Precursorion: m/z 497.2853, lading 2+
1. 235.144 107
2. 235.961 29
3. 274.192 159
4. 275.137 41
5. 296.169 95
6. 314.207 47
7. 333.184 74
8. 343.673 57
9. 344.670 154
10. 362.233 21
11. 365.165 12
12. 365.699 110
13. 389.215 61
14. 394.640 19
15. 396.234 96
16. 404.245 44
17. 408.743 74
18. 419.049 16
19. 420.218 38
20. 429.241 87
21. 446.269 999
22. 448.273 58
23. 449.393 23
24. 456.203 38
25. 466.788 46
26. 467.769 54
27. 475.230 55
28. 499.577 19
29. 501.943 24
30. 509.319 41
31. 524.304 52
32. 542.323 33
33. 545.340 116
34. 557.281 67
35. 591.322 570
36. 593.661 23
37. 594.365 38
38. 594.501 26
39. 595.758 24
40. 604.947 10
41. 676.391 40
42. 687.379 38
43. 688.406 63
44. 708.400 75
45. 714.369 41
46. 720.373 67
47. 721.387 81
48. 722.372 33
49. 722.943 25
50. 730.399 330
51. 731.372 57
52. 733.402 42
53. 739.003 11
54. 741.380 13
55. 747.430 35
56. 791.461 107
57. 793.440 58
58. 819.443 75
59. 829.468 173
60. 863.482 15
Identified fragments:
* 274.192 = y2 +VR
* 591.322 = y5 +PGY
* 296.169 = y5++
* 747.430 = y6 +R
* 720.373 = b6
* 819.443 = b7 +V
* 420.218 = y3-NH3
* 730.399 = y6-NH3
* 365.699 = y6-NH3++
* 829.468 = y7-NH3
* 791.461 = a7
Peptide call: FVRPGYVR
Estimated confidence: probable
Chemical formula: C47H72N14O10
Matched intensity: 35%
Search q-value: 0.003
From protein: Carbohydrate binding family 6 (Cthe_3012, A3DJS9)
Residues: 325-332
Protein's organism: Acetivibrio thermocellus
Precursor neutral mass: 992.556 Da
Order not fixed by the main ion series: F1-V2, P4-Y6

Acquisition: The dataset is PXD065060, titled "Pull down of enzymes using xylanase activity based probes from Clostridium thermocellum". Biological source: Acetivibrio thermocellus DSM 2360. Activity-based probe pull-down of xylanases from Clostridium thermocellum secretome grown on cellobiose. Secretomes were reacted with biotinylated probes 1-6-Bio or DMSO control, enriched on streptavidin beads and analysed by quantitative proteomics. Sample details: strain: DSM 2360; material: secretome; medium: MTC medium with cellobiose. Proteins were cut into peptides with trypsin. MS/MS acquired on timsTOF HT.